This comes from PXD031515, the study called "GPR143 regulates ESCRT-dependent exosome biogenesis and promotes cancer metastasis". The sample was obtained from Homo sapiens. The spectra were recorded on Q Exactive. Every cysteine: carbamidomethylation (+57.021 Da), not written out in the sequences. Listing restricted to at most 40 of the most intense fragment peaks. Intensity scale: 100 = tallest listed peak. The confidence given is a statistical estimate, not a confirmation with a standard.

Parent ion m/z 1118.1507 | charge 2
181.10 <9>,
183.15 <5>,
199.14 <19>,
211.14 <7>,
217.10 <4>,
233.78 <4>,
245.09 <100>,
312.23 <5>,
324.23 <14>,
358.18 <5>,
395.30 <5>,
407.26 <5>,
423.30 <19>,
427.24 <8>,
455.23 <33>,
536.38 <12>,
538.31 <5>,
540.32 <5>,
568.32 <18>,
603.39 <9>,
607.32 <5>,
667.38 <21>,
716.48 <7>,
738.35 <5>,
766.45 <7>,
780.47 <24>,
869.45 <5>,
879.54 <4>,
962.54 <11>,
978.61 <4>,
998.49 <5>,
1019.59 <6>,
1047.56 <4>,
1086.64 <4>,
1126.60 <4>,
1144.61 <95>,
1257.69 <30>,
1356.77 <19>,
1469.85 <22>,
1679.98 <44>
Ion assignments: 607.32 y5 | 738.35 y6 | 1047.56 y9 | 1144.61 y10 | 1257.69 y11 | 1356.77 y12 | 1469.85 y13 | 1679.98 y15 | 962.54 y17++ | 199.14 b2 | 312.23 b3 | 766.45 b7 | 879.54 b8 | 978.61 b9 | 1126.60 y10-H2O | 538.31 b5-H2O | 183.15 int LP-CO | 211.14 int LP | 217.10 int PM[Oxidation]-CO | 245.09 int PM[Oxidation] | 324.23 int PIL | 358.18 int LPM[Oxidation] | 407.26 int VLPP | 423.30 int PILV | 455.23 int LPM[Oxidation]P | 536.38 int PILVL | 568.32 int PM[Oxidation]PIL | 667.38 int PM[Oxidation]PILV
Potential peptides:
  VVLPM[Oxidation]PILVLPPIVMSMLEK: 0.99
Calculated monoisotopic mass: 2234.2856 Da; Error: +0.6 ppm; Intensity explained: 85%; Backbone bonds with an ion: 10 of 19; Source protein: Sideroflexin-5 (SFXN5, Q8TD22); Location: 257-276; Precursor neutral mass: 2234.287 Da